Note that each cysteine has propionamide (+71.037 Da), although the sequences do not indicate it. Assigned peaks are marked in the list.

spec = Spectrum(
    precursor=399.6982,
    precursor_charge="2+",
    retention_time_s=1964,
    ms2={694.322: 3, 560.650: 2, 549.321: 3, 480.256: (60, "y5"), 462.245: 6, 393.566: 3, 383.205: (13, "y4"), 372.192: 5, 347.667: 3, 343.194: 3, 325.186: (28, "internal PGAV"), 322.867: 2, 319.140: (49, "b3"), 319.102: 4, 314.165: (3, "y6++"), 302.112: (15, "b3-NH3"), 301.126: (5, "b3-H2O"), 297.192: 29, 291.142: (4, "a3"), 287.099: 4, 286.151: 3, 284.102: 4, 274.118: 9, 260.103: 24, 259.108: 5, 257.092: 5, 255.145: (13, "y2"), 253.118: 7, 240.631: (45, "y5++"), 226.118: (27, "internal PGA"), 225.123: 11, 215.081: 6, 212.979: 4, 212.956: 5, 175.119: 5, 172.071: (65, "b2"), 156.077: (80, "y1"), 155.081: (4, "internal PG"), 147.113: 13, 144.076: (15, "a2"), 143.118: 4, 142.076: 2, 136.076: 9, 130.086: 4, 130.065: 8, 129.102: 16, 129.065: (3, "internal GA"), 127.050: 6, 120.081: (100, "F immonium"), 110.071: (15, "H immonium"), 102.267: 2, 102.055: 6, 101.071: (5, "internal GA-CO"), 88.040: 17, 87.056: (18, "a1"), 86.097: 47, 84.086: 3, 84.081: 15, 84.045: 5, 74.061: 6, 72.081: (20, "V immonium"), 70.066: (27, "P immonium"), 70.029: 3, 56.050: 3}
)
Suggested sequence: NGFPGAVH 95%
Modified residues: none
Chemical formula: C36H51N11O10
Theoretical neutral mass: 797.3820 Da
Mass error: -0.2 ppm
Intensity explained: 65%
Bonds covered: 5 of 7
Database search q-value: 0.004
Species: Bos taurus
Precursor neutral mass: 797.382 Da
Termini: one end was not made by the enzyme
Stretches of unproven order: N1-G2, G5-A6

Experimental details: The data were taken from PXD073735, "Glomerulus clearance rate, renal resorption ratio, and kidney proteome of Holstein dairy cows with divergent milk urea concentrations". Material from Bos taurus was analysed. Conditions of this sample: strain: German Holstein; material: kidney cortex and medulla; medium: total mixed ration, 15% crude protein. The proteins had been digested by trypsin. Data were collected on Q Exactive HF.